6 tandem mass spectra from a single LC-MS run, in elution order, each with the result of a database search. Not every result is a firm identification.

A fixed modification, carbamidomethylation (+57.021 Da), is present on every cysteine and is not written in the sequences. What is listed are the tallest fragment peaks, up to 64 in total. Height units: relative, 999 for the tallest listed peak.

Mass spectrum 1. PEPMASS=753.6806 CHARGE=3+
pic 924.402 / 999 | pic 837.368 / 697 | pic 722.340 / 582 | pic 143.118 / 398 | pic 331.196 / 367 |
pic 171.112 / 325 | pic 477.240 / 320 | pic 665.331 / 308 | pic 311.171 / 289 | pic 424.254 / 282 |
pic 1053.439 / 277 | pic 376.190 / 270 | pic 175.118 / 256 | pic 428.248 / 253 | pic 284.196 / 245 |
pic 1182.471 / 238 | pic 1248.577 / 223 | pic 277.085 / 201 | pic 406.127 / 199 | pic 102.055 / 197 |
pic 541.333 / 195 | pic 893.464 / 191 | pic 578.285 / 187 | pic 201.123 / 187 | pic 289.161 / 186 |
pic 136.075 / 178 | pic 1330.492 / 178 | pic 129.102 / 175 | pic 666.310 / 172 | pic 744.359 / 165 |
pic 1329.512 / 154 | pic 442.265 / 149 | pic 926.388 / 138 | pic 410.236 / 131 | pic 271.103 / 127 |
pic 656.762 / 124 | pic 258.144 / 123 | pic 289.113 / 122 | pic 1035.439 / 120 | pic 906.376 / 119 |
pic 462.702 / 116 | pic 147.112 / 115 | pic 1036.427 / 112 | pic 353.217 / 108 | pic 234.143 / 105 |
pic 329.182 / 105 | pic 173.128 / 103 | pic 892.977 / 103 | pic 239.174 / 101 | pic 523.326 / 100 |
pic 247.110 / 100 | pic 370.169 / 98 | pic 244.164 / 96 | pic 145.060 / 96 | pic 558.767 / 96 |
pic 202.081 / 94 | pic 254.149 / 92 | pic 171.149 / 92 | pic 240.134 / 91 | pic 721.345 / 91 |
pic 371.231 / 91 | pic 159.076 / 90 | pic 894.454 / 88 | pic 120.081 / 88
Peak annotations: 175.118 y1 +R, 289.161 y3 +GG, 376.190 y4 +S, 477.240 y5 +T, 578.285 y6 +T, 722.340 y8 +GS, 837.368 y9 +N[Deamidated], 924.402 y10 +S, 462.702 y10^2+, 1053.439 y11 +E, 1329.512 y13 +M[Oxidation]E, 171.112 b2 +GL, 284.196 b3 +I, 371.231 b4 +S, 442.265 b5 +A, 541.333 b6 +V, 1035.439 y11-18, 353.217 b4-18, 424.254 b5-18, 523.326 b6-18, 143.118 a2, 145.060 int. GS, 159.076 int. SA, 173.128 int. IS-28, 201.123 int. IS, 202.081 int. SN, 240.134 int. SAV-18, 247.110 int. VM[Oxidation], 258.144 int. SAV, 271.103 int. SNS-18, 277.085 int. M[Oxidation]E, 289.113 int. SNS, 406.127 int. M[Oxidation]EE, 102.055 imm(E)
Rank 1: GLISAVSNSVM[Oxidation]EESN[Deamidated]GSTTSGGR with an M+2 precursor - 0.90
Elemental formula: C88H149N27O40S
Theoretical neutral mass: 2256.0176 Da
Matched intensity: 63%
Residues the ladder does not order: G1-L2, S7-V10, M11-E12, G16-S17

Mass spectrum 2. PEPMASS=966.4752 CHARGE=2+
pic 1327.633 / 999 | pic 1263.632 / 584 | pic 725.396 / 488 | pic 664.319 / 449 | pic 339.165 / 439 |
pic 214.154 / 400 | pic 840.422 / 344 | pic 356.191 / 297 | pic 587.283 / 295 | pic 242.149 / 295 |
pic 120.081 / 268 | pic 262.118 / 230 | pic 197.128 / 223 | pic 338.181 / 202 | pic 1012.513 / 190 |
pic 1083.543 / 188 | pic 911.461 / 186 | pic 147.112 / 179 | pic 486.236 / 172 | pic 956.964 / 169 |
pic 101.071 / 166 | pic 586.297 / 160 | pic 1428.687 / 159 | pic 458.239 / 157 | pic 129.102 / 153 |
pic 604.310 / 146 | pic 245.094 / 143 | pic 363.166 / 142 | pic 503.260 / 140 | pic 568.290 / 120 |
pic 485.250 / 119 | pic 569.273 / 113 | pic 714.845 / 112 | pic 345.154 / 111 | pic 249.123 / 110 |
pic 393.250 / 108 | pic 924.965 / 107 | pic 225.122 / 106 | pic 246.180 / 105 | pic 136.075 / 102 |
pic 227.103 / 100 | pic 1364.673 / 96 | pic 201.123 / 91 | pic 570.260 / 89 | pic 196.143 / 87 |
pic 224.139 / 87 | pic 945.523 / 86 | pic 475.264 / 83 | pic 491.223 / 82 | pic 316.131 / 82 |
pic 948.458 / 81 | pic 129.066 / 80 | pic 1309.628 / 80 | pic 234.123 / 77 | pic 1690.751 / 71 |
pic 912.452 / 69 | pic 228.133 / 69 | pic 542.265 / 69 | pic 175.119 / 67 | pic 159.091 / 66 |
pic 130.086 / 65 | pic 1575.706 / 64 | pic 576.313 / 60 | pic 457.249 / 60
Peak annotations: 147.112 y1 +K, 246.180 y2 +V, 393.250 y3 +F, 725.396 y7, 840.422 y8 +N[Deamidated], 911.461 y9 +A, 1012.513 y10 +T, 1083.543 y11 +A, 1327.633 y13 +PM[Oxidation], 664.319 y13^2+, 1428.687 y14 +T, 714.845 y14^2+, 242.149 b2 +QI, 356.191 b3 +N, 503.260 b4 +F, 604.310 b5 +T, 129.102 y1-18, 130.086 y1-17, 1263.632 y13-64, 1309.628 y13-18, 1364.673 y14-64, 224.139 b2-18, 225.122 b2-17, 338.181 b3-18, 339.165 b3-17, 485.250 b4-18, 486.236 b4-17, 586.297 b5-18, 587.283 b5-17, 101.071 a1, 214.154 a2, 475.264 a4, 576.313 a5, 956.964 precursor-18^2+, 228.133 int. IN, 234.123 int. NF-28, 245.094 int. PM[Oxidation], 249.123 int. FT, 262.118 int. NF, 316.131 int. PM[Oxidation]A, 345.154 int. NFT-18, 363.166 int. NFT, 120.081 imm(F)
Rank 1: QINFTPM[Oxidation]ATAN[Deamidated]GGFAFVK with an M+1 precursor - 0.90
Elemental formula: C88H131N21O26S
Theoretical neutral mass: 1929.9295 Da
Matched intensity: 82%
Residues the ladder does not order: Q1-I2, P6-M7, G12-A15

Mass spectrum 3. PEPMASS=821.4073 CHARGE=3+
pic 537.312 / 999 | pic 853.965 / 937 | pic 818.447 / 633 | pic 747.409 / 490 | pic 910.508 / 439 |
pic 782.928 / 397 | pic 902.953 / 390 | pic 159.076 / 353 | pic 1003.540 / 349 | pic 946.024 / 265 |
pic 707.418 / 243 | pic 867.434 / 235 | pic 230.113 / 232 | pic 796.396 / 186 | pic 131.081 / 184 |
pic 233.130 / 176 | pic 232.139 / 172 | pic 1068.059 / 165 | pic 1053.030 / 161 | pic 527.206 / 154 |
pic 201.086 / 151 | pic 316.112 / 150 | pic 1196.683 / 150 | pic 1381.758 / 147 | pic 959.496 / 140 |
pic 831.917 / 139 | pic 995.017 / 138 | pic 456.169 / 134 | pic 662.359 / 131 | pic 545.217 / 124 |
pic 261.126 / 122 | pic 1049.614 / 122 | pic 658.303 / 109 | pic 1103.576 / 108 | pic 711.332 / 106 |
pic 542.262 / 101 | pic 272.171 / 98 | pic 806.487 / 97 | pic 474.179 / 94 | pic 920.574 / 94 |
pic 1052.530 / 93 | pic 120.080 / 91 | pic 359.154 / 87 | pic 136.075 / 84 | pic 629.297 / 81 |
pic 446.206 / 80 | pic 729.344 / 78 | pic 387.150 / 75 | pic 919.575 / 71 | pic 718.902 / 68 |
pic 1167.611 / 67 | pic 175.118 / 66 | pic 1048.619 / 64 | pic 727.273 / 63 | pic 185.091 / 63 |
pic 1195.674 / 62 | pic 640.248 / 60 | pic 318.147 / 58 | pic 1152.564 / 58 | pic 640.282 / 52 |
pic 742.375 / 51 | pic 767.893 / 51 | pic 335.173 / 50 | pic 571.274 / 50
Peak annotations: 175.118 y1 +R, 232.139 y2 +G, 727.273 y7, 767.893 y14^2+, 796.396 y15^2+ +G, 831.917 y16^2+ +A, 867.434 y17^2+ +A, 902.953 y18^2+ +A, 959.496 y19^2+ +L, 995.017 y20^2+ +A, 1052.530 y21^2+ +D, 1152.564 y23^2+ +AE, 159.076 b2 +SA, 230.113 b3 +A, 359.154 b4 +E, 474.179 b5 +D, 545.217 b6 +A, 658.303 b7 +L, 729.344 b8 +A, 542.262 y6-18, 629.297 y7-98, 742.375 y8-98, 1167.611 y12-98, 662.359 y13-98^2+, 718.902 y14-98^2+, 747.409 y15-98^2+, 782.928 y16-98^2+, 818.447 y17-98^2+, 853.965 y18-98^2+, 910.508 y19-98^2+, 946.024 y20-98^2+, 1003.540 y21-98^2+, 1068.059 y22-98^2+, 1103.576 y23-98^2+, 456.169 b5-18, 527.206 b6-18, 711.332 b8-18, 131.081 a2, 185.091 int. PS, 201.086 int. AE, 316.112 int. AED, 387.150 int. AAED, 1053.030 y21^2+ 13C
Rank 1: SAAEDALAAAGIRPSQILS[Phospho]PSGSGR - 0.35; SAAEDALAAAGIRPSQILSPSGS[Phospho]GR - 0.35; SAAEDALAAAGIRPSQILSPS[Phospho]GSGR - 0.30
Too few site-determining ions to place the modification firmly.

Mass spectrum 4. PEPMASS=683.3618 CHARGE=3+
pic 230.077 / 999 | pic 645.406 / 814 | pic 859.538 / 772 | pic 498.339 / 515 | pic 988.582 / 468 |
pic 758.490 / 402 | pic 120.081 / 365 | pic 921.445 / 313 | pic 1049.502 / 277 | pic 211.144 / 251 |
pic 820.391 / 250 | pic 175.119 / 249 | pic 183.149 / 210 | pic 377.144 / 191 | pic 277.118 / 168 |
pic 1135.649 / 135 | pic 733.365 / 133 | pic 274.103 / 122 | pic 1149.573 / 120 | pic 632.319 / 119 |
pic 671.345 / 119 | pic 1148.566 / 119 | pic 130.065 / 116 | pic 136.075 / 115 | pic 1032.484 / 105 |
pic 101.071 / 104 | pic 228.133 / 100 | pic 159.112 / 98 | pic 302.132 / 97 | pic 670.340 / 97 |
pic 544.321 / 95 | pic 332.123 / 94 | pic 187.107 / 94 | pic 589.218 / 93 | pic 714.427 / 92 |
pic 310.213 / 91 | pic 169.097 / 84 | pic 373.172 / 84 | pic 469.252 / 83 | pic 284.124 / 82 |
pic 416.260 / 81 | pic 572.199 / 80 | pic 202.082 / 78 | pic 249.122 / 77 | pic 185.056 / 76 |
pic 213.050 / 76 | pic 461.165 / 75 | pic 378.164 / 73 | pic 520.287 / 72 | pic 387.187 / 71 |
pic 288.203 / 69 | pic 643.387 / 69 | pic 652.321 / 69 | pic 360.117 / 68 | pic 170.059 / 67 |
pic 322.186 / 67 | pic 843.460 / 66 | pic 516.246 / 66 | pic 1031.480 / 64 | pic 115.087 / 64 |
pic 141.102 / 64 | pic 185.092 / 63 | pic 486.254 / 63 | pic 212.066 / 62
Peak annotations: 175.119 y1 +R, 322.186 y2 +F, 469.252 y3 +F, 632.319 y4 +Y, 733.365 y5 +T, 820.391 y6 +S, 921.445 y7 +T, 1049.502 y8 +Q, 1148.566 y9 +V, 187.107 b2 +VS, 302.132 b3 +D, 373.172 b4 +A, 486.254 b5 +L, 1031.480 y8-18, 1032.484 y8-17, 516.246 y8-18^2+, 671.345 y11-17^2+, 169.097 b2-18, 284.124 b3-18, 670.340 b7-18, 159.112 a2, 274.103 int. SDA, 310.213 int. PIV, 387.187 int. SDAL, 101.071 imm(Q), 120.081 imm(F), 136.075 imm(Y), 1149.573 y9 13C
Rank 1: VSDALTTPIVQTSTYFFR with an M+2 precursor - 0.99
Elemental formula: C94H144N22O29
Theoretical neutral mass: 2045.0470 Da
Matched intensity: 35%
Residues the ladder does not order: V1-S2, T6-I9

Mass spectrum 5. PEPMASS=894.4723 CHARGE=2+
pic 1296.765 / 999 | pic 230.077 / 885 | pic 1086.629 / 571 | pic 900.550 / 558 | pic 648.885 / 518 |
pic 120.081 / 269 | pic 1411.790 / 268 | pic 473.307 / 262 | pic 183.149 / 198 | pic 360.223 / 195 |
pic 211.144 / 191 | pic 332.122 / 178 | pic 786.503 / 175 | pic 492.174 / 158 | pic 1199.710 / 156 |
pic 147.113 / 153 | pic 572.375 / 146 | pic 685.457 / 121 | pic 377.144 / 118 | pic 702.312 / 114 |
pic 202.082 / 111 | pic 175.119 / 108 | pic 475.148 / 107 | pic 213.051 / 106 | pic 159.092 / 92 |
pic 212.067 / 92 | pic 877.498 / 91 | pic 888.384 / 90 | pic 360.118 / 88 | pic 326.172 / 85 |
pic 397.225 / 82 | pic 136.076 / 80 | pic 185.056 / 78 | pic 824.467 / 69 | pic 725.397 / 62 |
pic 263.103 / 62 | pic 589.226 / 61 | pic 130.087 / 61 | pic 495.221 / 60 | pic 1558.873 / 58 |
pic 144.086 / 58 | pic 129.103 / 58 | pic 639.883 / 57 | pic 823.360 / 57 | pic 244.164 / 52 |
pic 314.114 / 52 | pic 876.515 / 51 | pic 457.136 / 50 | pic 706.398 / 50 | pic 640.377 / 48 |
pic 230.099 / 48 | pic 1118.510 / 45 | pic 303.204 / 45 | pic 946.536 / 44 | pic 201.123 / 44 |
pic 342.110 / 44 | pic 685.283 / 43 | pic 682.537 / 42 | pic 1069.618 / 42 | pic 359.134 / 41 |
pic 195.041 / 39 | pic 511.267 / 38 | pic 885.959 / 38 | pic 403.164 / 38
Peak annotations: 147.113 y1 +K, 303.204 y3 +GV, 360.223 y4 +G, 473.307 y5 +L, 572.375 y6 +V, 685.457 y7 +L, 786.503 y8 +T, 900.550 y9 +N, 1086.629 y10 +W, 1199.710 y11 +L, 1296.765 y12 +P, 648.885 y12^2+, 1411.790 y13 +D, 706.398 y13^2+, 1558.873 y14 +F, 230.077 b2 +NN[Deamidated], 377.144 b3 +F, 492.174 b4 +D, 589.226 b5 +P, 702.312 b6 +L, 888.384 b7 +W, 129.103 y1-18, 130.087 y1-17, 639.883 y12-18^2+, 640.377 y12-17^2+, 212.067 b2-18, 213.051 b2-17, 359.134 b3-18, 360.118 b3-17, 475.148 b4-17, 685.283 b6-17, 202.082 a2, 885.959 precursor-17^2+, 183.149 int. PL-28, 211.144 int. PL, 263.103 int. N[Deamidated]F, 326.172 int. DPL, 397.225 int. PLW, 511.267 int. PLWN, 725.397 int. PLWNTL, 120.081 imm(F), 159.092 imm(W)
Rank 1: NN[Deamidated]FDPLWNTLVLGGVK - 0.70; N[Deamidated]NFDPLWNTLVLGGVK - 0.30
Too few site-determining ions to place the modification firmly.

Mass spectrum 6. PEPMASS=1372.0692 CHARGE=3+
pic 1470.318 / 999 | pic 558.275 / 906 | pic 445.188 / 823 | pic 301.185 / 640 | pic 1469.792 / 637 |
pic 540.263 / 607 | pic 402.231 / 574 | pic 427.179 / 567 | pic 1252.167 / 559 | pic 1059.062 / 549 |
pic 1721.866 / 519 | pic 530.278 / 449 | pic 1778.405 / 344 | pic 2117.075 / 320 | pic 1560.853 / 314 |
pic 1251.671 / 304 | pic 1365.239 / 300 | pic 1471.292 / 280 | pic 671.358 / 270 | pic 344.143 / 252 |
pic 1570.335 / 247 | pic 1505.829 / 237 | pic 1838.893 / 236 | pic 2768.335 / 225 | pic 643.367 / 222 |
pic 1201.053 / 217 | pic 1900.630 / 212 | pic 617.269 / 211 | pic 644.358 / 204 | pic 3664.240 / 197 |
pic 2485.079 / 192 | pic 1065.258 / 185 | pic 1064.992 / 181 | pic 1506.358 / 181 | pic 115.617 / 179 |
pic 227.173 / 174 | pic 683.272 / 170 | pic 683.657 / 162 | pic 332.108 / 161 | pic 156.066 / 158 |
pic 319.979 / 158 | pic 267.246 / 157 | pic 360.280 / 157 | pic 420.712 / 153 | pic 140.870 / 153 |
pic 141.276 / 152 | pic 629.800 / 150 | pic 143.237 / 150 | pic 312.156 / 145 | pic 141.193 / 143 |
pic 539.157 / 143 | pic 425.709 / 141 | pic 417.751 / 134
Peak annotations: 301.185 y3 +PGK, 402.231 y4 +T, 644.358 y6 +EI, 1560.853 y15, 1059.062 y20^2+, 1252.167 y24^2+, 1365.239 y26^2+ +LI, 1470.318 y28^2+ +PI, 1505.829 y29^2+ +A, 1570.335 y30^2+ +E, 1721.866 y33^2+ +SSE, 344.143 b3 +LDD, 445.188 b4 +T, 558.275 b5 +I, 671.358 b6 +I, 427.179 b4-18, 540.263 b5-18, 530.278 a5, 227.173 int. II, 332.108 int. DDT
Rank 1: LDDTIISSEEAPILIGN[Deamidated]TLPLTNMPLGTAIHNIEITPGK with an M+1 precursor - 0.85
Elemental formula: C182H302N44O61S
Theoretical neutral mass: 4112.1603 Da
Matched intensity: 58%
Residues the ladder does not order: L1-D3, S7-E9, P12-I13, G16-L19, P20-M24, P25-I33, E34-I35, P37-K39

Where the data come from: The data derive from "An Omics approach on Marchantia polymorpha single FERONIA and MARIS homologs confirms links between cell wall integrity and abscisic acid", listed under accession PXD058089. The material is from Marchantia polymorpha. Recorded for this sample: run type: fraction series; material: thallus with rhizoids; pooled conditions: Tak-1, Tak-2, Mpfer-1, Mpmri-1; extract: strong cation exchange fractionation; fraction: SCX fraction 7. enzyme=trypsin. Instrument used: Q Exactive Plus. Fragmentation used: HCD.